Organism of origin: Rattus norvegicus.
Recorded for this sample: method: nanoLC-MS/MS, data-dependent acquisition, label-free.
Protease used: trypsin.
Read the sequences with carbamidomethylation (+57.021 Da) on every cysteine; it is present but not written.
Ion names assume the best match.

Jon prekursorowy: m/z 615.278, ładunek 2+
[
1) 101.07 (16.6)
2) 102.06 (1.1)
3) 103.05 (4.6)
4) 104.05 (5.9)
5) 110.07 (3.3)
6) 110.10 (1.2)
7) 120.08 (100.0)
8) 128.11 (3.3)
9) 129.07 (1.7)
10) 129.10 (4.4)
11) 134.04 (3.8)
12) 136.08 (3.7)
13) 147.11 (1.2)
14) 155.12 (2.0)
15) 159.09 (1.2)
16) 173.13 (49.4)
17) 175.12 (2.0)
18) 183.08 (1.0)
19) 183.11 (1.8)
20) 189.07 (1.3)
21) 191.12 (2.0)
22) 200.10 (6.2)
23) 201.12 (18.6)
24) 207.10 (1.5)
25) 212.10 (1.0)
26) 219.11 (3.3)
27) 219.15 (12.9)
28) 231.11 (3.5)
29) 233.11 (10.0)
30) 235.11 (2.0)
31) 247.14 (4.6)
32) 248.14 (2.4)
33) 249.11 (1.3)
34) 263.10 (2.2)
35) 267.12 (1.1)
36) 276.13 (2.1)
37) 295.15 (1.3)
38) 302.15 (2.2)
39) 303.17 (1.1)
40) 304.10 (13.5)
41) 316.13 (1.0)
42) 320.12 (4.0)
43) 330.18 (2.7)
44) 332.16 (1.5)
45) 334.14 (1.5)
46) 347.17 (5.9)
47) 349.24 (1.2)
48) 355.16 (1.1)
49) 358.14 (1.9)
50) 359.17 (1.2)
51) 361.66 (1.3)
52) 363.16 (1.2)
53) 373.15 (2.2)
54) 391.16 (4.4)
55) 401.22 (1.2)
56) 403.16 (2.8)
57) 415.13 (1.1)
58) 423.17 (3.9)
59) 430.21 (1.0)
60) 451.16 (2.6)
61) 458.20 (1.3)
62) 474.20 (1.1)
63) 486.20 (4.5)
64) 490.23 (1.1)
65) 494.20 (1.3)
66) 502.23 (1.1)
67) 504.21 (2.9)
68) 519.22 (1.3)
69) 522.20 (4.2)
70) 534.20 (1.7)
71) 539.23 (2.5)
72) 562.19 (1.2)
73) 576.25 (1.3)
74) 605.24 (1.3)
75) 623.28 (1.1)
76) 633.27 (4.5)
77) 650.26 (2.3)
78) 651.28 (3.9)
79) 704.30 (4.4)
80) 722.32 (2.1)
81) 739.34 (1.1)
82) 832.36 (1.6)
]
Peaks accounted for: {"Imm-F": 120.08, "a_2": 173.13, "b_2": 201.12, "Imm-Q": 101.07, "internal-MGD": 304.10, "internal-FV-CO": 219.15, "y_2": 233.11, "internal-AQ": 200.10, "Imm-M": 104.05, "internal-FAQ": 347.17, "internal-FV": 247.14, "b_6-H2O": 633.27, "b_5-H2O": 486.20, "b_7-H2O": 704.30, "internal-GDFA": 391.16, "internal-GDF": 320.12, "b_6": 651.28, "y_1": 134.04, "internal-FA": 219.11, "b_5": 504.21, "internal-VMGD": 403.16, "internal-MGDF": 451.16, "internal-QF-CO": 248.14, "internal-DF": 263.10, "b_7": 722.32, "internal-QF": 276.13, "internal-DF-CO": 235.11, "internal-FA-CO": 191.12, "b_2-H2O": 183.11, "b_8-H2O": 832.36, "internal-DFA": 334.14, "b_3": 332.16, "internal-MG": 189.07, "a_6": 623.28, "y_4-H2O": 490.23}
Possible sequences: {"TVMGDFAQFVD": "99%"}
Elemental formula: C55H80N12O18S; Calculated monoisotopic mass: 1228.5434 Da; Share of listed intensity explained: 78%; Bond coverage: 7 of 10; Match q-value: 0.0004; From protein: Albumin (Alb, P02770); Organism: Rattus norvegicus; Observed mass: 1228.541 Da; Cleavage: one end was not made by the enzyme